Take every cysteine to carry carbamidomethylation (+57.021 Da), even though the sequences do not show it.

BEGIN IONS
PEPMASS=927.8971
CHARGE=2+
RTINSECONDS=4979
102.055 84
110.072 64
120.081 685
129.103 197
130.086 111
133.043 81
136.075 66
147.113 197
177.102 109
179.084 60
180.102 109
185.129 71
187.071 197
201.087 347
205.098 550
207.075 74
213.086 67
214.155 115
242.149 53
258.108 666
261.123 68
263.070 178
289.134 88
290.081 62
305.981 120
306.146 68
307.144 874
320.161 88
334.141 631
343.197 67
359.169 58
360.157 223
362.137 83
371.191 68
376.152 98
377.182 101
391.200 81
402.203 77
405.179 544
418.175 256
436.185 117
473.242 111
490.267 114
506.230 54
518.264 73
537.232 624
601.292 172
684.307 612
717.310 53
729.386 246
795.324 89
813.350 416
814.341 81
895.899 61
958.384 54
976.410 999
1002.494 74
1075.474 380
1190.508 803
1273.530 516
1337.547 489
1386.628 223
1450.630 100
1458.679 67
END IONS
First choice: FGEALM[Oxidation]DVYEFTECK (99%)
PTMs: oxidation on M6 | Chemical formula: C82H119N17O28S2 | Precursor error: -3.0 ppm | Explained intensity: 81% | Bonds covered: 13 of 14 | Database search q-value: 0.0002 | From protein: Spore-coat protein, manganese catalase (cotCB, Q189E4) | Species: Clostridioides difficile | Neutral mass: 1853.780 Da | Residues the ladder does not order: F1-G2
What each peak is:
102.055	imm E
120.081	imm F
129.103	y1-H2O
130.086	y1-NH3
133.043	imm C(cam)
136.075	imm Y
147.113	y1
177.102	a2
185.129	int AL
187.071	int GE
201.087	int EA
205.098	b2
258.108	int GEA
263.070	int M[Oxidation]D
289.134	y2-H2O
290.081	int EC
306.146	a3
307.144	y2
334.141	b3
362.137	int M[Oxidation]DV
371.191	int GEAL
376.152	int LM[Oxidation]D
377.182	a4
405.179	b4
418.175	y3-H2O
436.185	y3
490.267	a5
518.264	b5
537.232	y4
684.307	y5
717.310	y11-NH3++
795.324	y6-H2O
813.350	y6
895.899	precursor-CH4SO++
958.384	y7-H2O
976.410	y7
1075.474	y8
1190.508	y9
1337.547	y10
1386.628	y11-CH4SO
1450.630	y11

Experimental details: The sample was sourced from Clostridioides difficile 630. Sample details: strain: 630; material: spores; extract: total spore proteins, urea 8 M. Cleavage enzyme: trypsin. Instrument = Q Exactive HF; fragmentation = HCD.